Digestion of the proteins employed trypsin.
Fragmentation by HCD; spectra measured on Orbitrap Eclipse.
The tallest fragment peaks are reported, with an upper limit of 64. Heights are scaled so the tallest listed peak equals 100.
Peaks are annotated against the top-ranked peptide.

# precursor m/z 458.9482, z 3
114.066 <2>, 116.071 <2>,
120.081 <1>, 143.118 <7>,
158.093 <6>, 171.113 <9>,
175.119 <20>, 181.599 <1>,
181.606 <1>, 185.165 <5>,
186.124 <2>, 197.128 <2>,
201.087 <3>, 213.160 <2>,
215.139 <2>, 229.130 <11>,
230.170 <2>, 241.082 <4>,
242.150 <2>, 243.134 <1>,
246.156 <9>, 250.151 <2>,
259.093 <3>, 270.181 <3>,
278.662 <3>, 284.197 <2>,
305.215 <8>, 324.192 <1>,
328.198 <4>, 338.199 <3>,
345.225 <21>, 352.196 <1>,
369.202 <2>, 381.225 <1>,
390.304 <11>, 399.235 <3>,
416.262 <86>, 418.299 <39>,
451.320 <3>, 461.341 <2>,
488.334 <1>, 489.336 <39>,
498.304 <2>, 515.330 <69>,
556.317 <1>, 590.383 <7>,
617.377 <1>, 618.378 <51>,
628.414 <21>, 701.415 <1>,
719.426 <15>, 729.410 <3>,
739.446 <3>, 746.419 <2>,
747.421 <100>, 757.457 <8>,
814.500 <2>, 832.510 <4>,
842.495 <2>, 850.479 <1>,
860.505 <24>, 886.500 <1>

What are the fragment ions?
175.119 y1; 246.156 y2; 345.225 y3; 416.262 y4; 515.330 y5; 628.414 y6; 757.457 y7; 886.500 y8; 418.299 b1; 489.336 b2; 618.378 b3; 747.421 b4; 860.505 b5; 158.093 y1-17; 229.130 y2-17; 328.198 y3-17; 399.235 y4-17; 498.304 y5-17; 739.446 y7-18; 729.410 b4-18; 842.495 b5-18; 390.304 a1; 461.341 a2; 590.383 a3; 719.426 a4; 832.510 a5; 143.118 int VA-28; 171.113 int VA; 185.165 int LV-28; 201.087 int AE; 213.160 int LV; 215.139 int EL-28; 241.082 int EE-18; 242.150 int AVA; 243.134 int EL; 259.093 int EE; 270.181 int VAV; 284.197 int LVA; 305.215 cleaved tag

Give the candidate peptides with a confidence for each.
(+304.21)-IAEELVAVAR
How sure: confident

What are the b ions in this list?
b1, b2, b3, b4 and b5.

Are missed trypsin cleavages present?
No, none.

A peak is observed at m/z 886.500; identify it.
m/z 886.500 = y8; the last 8 residues (EELVAVAR), charge 1+.